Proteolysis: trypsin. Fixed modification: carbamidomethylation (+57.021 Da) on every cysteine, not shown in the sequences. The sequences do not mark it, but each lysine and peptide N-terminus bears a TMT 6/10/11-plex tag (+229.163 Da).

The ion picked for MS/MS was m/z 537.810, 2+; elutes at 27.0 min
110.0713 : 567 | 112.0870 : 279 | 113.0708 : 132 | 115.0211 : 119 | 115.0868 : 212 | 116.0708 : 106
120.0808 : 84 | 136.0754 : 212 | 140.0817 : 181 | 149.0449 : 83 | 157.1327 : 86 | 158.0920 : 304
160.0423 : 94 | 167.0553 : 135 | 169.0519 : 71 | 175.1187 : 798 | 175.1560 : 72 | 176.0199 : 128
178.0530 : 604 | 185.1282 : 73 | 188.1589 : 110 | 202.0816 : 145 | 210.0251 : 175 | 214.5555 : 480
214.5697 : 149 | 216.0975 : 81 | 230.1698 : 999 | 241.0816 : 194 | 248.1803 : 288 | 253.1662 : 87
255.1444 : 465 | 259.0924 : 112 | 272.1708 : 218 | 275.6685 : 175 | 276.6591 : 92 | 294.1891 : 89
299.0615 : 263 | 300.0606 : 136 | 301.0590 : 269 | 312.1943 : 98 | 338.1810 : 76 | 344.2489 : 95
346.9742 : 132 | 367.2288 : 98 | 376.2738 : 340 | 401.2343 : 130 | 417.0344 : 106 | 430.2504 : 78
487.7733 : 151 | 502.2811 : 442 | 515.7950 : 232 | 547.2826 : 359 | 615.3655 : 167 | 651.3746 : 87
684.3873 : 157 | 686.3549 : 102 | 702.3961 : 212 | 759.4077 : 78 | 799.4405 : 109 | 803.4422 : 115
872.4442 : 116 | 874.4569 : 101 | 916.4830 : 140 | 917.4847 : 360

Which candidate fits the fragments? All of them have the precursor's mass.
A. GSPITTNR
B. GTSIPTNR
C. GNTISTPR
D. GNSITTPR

Answer C: GNTISTPR. b and y ions with a match: 1 for A, 1 for B, 7 for C and 5 for D.

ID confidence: confident
Ion assignments: 230.17 [cleaved tag] | 175.12 [y1] | 255.14 [y2-NH3] | 502.28 [b3] | 158.09 [y1-NH3] | 112.09 [Imm-R-NH3] | 272.17 [y2] | 702.40 [b5] | 615.37 [b4] | 684.39 [b5-H2O] | 401.23 [b2] | 803.44 [b6]